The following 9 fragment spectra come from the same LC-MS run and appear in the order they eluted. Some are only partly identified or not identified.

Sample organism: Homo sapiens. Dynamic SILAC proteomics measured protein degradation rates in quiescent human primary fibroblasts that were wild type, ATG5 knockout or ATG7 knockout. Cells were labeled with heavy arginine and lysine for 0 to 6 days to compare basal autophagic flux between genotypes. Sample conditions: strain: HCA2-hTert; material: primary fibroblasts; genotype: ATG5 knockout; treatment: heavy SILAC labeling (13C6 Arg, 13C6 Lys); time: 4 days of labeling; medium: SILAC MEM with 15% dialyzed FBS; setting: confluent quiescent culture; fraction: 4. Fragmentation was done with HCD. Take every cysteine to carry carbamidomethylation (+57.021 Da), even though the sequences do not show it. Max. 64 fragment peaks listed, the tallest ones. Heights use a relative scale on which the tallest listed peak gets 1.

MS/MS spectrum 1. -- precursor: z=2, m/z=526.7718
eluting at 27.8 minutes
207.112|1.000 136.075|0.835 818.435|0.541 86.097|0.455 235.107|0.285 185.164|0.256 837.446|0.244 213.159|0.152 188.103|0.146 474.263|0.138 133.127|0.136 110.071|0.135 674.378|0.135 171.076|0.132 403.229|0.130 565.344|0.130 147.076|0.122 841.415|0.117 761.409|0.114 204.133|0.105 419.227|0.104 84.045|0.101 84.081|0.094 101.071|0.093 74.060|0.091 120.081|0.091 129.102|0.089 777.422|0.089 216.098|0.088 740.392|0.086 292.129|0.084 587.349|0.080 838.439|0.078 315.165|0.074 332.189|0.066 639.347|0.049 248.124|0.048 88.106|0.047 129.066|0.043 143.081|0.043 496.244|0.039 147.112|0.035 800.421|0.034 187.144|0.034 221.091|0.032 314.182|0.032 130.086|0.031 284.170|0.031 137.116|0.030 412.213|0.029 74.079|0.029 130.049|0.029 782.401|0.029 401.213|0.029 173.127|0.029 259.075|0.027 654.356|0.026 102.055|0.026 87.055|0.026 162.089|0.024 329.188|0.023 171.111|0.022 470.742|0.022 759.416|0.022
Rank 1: AYGSSLAAQGK (near certain, 99%)
Order not shown by the fragments: A1-Y2
Peak annotations: {"147.112": "y1", "204.133": "y2", "332.189": "y3", "403.229": "y4", "474.263": "y5", "587.349": "y6", "674.378": "y7", "761.409": "y8", "818.435": "y9", "235.107": "b2", "292.129": "b3", "129.102": "y1-18", "130.086": "y1-17", "314.182": "y3-18", "315.165": "y3-17", "800.421": "y9-18", "401.213": "y9-17^2", "207.112": "a2", "143.081": "internal AA", "221.091": "internal YG", "84.045": "imm(Q-17)", "84.081": "imm(K-17)", "86.097": "imm(L/I)", "101.071": "imm(Q)", "136.075": "imm(Y)"}

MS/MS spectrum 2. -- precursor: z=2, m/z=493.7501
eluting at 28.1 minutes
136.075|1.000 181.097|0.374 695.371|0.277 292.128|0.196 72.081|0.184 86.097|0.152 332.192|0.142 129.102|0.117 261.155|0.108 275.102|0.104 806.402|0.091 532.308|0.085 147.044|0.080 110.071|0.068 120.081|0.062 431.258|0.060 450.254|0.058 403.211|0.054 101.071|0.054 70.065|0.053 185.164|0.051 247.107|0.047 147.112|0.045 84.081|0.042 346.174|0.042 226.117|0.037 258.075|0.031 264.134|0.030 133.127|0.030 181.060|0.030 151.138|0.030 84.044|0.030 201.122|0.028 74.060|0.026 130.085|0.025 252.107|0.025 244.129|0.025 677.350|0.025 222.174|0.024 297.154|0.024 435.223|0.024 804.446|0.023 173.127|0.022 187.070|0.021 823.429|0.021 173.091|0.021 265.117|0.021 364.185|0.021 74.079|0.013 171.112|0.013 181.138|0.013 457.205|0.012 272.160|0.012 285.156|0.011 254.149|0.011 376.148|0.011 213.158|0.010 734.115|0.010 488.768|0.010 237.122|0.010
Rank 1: YQYTVANK (near certain, 99%)
Order not shown by the fragments: none
Peak annotations: {"147.112": "y1", "261.155": "y2", "332.192": "y3", "431.258": "y4", "532.308": "y5", "695.371": "y6", "823.429": "y7", "292.128": "b2", "129.102": "y1-18", "130.085": "y1-17", "244.129": "y2-17", "806.402": "y7-17", "403.211": "y7-18^2", "275.102": "b2-17", "264.134": "a2", "171.112": "internal VA", "173.127": "internal TV-28", "201.122": "internal TV", "237.122": "internal YT-28", "247.107": "internal YT-18", "254.149": "internal TVA-18", "265.117": "internal YT", "272.160": "internal TVA", "285.156": "internal VAN", "346.174": "internal YTV-18", "364.185": "internal YTV", "435.223": "internal YTVA", "72.081": "imm(V)", "74.060": "imm(T)", "84.044": "imm(Q-17)", "84.081": "imm(K-17)", "101.071": "imm(Q)", "136.075": "imm(Y)"}

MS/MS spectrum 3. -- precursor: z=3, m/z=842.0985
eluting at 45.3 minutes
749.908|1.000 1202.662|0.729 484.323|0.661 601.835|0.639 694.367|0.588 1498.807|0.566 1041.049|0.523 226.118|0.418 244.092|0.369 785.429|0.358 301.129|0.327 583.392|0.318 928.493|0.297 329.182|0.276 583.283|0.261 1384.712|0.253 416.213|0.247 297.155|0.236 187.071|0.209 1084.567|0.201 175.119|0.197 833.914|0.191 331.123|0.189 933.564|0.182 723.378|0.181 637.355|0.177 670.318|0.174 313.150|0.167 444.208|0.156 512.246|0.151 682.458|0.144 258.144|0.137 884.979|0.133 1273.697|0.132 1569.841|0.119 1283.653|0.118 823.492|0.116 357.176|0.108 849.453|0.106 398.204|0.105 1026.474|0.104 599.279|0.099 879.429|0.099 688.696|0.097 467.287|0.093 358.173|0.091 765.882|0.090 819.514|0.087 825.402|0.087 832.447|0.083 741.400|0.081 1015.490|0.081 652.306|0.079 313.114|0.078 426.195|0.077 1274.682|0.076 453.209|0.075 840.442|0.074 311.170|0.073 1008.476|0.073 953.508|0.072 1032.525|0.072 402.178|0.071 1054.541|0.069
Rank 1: GEGISPQSAQAPQAPGDNHVVPVLR (near certain, 99%)
Order not shown by the fragments: G1-E2, P6-Q7, P12-Q13, P15-D17, P22-L24
Peak annotations: {"175.119": "y1", "484.323": "y4", "583.392": "y5", "682.458": "y6", "819.514": "y7", "933.564": "y8", "467.287": "y8^2", "1202.662": "y11", "601.835": "y11^2", "1273.697": "y12", "637.355": "y12^2", "1498.807": "y14", "749.908": "y14^2", "1569.841": "y15", "785.429": "y15^2", "849.453": "y16^2", "884.979": "y17^2", "928.493": "y18^2", "1041.049": "y20^2", "1084.567": "y21^2", "187.071": "b2", "244.092": "b3", "357.176": "b4", "444.208": "b5", "1026.474": "b11", "741.400": "y14-17^2", "840.442": "y16-18^2", "1032.525": "y20-17^2", "426.195": "b5-18", "1008.476": "b11-18", "329.182": "a4", "416.213": "a5", "226.118": "internal PQ", "258.144": "internal GIS", "297.155": "internal QAP", "313.150": "internal SPQ", "358.173": "internal SAQA", "512.246": "internal PQSAQ", "583.283": "internal PQSAQA"}

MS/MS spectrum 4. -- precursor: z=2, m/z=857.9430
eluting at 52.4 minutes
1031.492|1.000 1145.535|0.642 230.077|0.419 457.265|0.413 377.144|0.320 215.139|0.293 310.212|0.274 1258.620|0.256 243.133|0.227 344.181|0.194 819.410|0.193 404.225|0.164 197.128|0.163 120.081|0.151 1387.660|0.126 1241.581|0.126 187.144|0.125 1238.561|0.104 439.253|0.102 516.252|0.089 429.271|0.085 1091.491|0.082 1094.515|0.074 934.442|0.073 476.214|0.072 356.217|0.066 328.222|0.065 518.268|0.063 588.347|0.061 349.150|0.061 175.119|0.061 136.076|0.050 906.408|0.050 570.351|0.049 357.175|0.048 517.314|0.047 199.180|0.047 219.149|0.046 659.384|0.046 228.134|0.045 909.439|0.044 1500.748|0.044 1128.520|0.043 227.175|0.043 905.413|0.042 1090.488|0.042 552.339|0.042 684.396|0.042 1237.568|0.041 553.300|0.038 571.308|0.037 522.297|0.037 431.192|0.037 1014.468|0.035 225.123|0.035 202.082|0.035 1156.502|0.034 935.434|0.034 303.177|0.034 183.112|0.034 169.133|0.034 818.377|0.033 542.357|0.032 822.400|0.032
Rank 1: ITIEINPDCAAITQR (near certain, 99%)
Order not shown by the fragments: I1-T2
Peak annotations: {"175.119": "y1", "303.177": "y2", "404.225": "y3", "517.314": "y4", "588.347": "y5", "659.384": "y6", "819.410": "y7", "934.442": "y8", "1031.492": "y9", "516.252": "y9^2", "1145.535": "y10", "1258.620": "y11", "1387.660": "y12", "1500.748": "y13", "215.139": "b2", "328.222": "b3", "457.265": "b4", "570.351": "b5", "684.396": "b6", "1014.468": "y9-17", "1128.520": "y10-17", "1241.581": "y11-17", "197.128": "b2-18", "310.212": "b3-18", "439.253": "b4-18", "552.339": "b5-18", "187.144": "a2", "429.271": "a4", "542.357": "a5", "225.123": "internal IE-18", "228.134": "internal IN", "243.133": "internal IE", "344.181": "internal TIE", "356.217": "internal IEI", "357.175": "internal EIN"}

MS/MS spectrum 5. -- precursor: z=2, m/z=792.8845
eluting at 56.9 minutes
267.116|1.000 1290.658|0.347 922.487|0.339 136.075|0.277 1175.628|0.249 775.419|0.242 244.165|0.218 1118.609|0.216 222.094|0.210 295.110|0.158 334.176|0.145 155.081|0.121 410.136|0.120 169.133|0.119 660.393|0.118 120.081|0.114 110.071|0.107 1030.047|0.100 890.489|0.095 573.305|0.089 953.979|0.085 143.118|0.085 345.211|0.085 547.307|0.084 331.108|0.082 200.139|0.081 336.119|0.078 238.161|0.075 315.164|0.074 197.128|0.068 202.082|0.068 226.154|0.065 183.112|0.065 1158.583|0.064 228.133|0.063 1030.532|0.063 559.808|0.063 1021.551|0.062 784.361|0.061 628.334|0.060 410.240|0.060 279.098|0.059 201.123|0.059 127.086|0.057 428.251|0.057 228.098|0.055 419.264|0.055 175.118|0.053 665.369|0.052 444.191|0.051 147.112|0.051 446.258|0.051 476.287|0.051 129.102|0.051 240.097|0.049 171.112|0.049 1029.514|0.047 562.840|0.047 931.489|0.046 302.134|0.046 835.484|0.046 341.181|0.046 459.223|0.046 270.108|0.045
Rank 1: MYDGPVFDLTTTPK (near certain, 99%)
Order not shown by the fragments: M1-Y2
Peak annotations: {"147.112": "y1", "244.165": "y2", "345.211": "y3", "446.258": "y4", "547.307": "y5", "660.393": "y6", "775.419": "y7", "922.487": "y8", "1021.551": "y9", "1118.609": "y10", "559.808": "y10^2", "1175.628": "y11", "1290.658": "y12", "295.110": "b2", "410.136": "b3", "129.102": "y1-18", "226.154": "y2-18", "428.251": "y4-18", "267.116": "a2", "784.361": "p-17^2", "127.086": "internal GP-28", "155.081": "internal GP", "169.133": "internal PV-28", "197.128": "internal PV", "270.108": "internal DGP", "279.098": "internal YD", "336.119": "internal YDG", "459.223": "internal PVFD", "120.081": "imm(F)", "136.075": "imm(Y)"}

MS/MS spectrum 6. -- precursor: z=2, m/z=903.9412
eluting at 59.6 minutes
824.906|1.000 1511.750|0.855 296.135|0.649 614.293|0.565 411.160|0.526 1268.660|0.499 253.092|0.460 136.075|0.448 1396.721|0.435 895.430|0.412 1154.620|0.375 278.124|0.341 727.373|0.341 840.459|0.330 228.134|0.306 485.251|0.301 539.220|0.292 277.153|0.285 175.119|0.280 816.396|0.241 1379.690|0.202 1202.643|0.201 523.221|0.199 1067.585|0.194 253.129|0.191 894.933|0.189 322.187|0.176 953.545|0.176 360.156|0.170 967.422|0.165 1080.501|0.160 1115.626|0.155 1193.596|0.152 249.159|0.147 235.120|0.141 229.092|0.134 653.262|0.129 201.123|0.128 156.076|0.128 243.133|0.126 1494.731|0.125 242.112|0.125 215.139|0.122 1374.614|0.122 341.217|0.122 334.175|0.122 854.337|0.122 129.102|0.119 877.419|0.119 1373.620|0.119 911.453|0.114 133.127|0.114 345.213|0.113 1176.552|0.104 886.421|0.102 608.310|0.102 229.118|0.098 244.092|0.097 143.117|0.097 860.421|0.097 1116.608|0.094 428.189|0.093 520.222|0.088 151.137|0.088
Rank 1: SAHDQNSNLLIEYFR (near certain, 99%)
Order not shown by the fragments: none
Peak annotations: {"175.119": "y1", "322.187": "y2", "485.251": "y3", "614.293": "y4", "727.373": "y5", "840.459": "y6", "953.545": "y7", "1067.585": "y8", "1154.620": "y9", "1268.660": "y10", "1396.721": "y11", "1511.750": "y12", "824.906": "y13^2", "860.421": "y14^2", "296.135": "b3", "411.160": "b4", "539.220": "b5", "653.262": "b6", "854.337": "b8", "967.422": "b9", "1080.501": "b10", "1193.596": "b11", "1379.690": "y11-17", "1494.731": "y12-17", "816.396": "y13-17^2", "278.124": "b3-18", "1176.552": "b11-17", "894.933": "p-18^2", "895.430": "p-17^2", "215.139": "internal IE-28", "228.134": "internal NL", "243.133": "internal IE", "244.092": "internal DQ", "253.092": "internal HD", "341.217": "internal NLL", "136.075": "imm(Y)"}

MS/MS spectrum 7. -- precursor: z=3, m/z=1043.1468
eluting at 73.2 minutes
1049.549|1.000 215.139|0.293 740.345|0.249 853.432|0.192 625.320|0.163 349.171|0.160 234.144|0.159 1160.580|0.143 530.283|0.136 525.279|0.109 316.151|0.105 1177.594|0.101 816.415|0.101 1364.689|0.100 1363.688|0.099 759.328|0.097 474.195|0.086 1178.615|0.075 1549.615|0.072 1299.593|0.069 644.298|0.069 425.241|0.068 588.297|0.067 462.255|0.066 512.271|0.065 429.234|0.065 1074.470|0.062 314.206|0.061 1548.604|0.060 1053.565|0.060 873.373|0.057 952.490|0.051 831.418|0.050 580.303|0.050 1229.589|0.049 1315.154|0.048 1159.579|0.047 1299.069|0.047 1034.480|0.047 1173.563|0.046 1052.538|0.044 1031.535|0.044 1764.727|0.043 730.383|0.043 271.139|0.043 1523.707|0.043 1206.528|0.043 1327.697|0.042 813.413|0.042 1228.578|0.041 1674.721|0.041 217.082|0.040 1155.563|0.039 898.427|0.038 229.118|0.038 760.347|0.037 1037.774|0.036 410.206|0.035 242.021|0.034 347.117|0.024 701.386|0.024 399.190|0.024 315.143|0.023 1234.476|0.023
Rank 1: TIVDTPGFGDAVDN[+0.9840]SNCWQPVIDYIDSK (toss-up, 40%) / TIVDTPGFGDAVDNSN[+0.9840]CWQPVIDYIDSK (long shot, 35%) / TIVDTPGFGDAVDNSNCWQPVIDYIDSK with an M+1 precursor (long shot, 20%)
Peak annotations, taking the likeliest candidate: {"234.144": "y2", "349.171": "y3", "462.255": "y4", "625.320": "y5", "740.345": "y6", "853.432": "y7", "952.490": "y8", "1049.549": "y9", "525.279": "y9^2", "1177.594": "y10", "1363.688": "y11", "1523.707": "y12", "1299.593": "y23^2", "215.139": "b2", "314.206": "b3", "429.234": "b4", "530.283": "b5", "831.418": "b8", "1173.563": "b12", "1764.727": "b17", "1031.535": "y9-18", "1159.579": "y10-18", "1160.580": "y10-17", "580.303": "y10-18^2", "512.271": "b5-18", "813.413": "b8-18", "1155.563": "b12-18", "217.082": "internal DT", "229.118": "internal ID", "315.143": "internal WQ", "316.151": "internal VDT", "347.117": "internal CW", "425.241": "internal PVID", "474.195": "internal PGFGD", "588.297": "internal PVIDY", "701.386": "internal PVIDYI", "1364.689": "y11 isotope"}

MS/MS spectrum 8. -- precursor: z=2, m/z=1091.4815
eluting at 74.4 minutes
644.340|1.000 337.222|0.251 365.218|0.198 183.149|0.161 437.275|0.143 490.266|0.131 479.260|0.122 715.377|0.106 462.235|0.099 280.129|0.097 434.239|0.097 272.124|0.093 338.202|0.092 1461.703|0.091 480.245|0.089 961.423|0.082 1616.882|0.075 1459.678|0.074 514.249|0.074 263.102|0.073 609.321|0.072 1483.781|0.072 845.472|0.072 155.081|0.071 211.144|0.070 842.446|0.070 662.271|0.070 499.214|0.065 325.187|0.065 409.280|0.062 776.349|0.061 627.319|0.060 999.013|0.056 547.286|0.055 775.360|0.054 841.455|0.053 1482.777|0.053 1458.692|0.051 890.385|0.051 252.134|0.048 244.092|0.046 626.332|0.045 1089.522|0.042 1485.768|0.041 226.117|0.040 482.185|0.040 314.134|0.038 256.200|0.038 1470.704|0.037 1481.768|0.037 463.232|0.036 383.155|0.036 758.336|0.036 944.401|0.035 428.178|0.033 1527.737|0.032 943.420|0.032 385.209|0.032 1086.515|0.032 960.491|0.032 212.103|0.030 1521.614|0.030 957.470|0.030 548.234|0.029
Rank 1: NPTDAYLDAMMNEAPGPINF with an M+1 precursor (likely, 65%) / NPTDAYLDAMMN[+0.9840]EAPGPINF (long shot, 25%)
Either deamidation, or the instrument picked a heavier isotope.
Peak annotations, taking the likeliest candidate: {"280.129": "y2", "490.266": "y4", "547.286": "y5", "644.340": "y6", "715.377": "y7", "212.103": "b2", "428.178": "b4", "499.214": "b5", "662.271": "b6", "775.360": "b7", "890.385": "b8", "961.423": "b9", "263.102": "y2-17", "482.185": "b5-17", "758.336": "b7-17", "943.420": "b9-18", "944.401": "b9-17", "226.117": "internal APG", "252.134": "internal PGP", "314.134": "internal PTD", "325.187": "internal PIN", "365.218": "internal PGPI", "479.260": "internal PGPIN", "548.234": "internal PTDAY"}

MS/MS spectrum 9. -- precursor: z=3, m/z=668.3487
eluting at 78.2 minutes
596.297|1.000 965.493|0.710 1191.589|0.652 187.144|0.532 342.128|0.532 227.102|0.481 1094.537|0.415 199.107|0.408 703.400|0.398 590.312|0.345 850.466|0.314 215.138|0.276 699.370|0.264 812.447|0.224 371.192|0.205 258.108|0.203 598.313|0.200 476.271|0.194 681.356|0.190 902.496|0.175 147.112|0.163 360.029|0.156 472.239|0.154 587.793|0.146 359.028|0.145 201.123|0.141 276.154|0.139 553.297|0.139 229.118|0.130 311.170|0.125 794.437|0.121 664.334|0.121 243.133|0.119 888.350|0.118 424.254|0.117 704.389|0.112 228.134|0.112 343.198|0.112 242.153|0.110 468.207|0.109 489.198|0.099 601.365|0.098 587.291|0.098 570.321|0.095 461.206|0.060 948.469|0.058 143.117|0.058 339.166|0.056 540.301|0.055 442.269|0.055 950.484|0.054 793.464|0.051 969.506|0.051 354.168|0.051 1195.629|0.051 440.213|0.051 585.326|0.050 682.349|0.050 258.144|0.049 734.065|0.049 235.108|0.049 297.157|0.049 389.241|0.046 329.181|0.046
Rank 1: TLQELGGLPEDFLNSLEK (near certain, 99%)
Order not shown by the fragments: T1-L2
Peak annotations: {"147.112": "y1", "276.154": "y2", "389.241": "y3", "476.271": "y4", "590.312": "y5", "703.400": "y6", "850.466": "y7", "965.493": "y8", "1094.537": "y9", "1191.589": "y10", "596.297": "y10^2", "681.356": "y12^2", "215.138": "b2", "343.198": "b3", "472.239": "b4", "585.326": "b5", "699.370": "b7", "812.447": "b8", "258.144": "y2-18", "948.469": "y8-17", "587.291": "y10-18^2", "682.349": "b7-17", "794.437": "b8-18", "187.144": "a2", "199.107": "internal PE-28", "201.123": "internal SL", "227.102": "internal PE", "228.134": "internal LN", "243.133": "internal EL", "258.108": "internal QE", "342.128": "internal PED", "371.192": "internal LQE", "489.198": "internal PEDF"}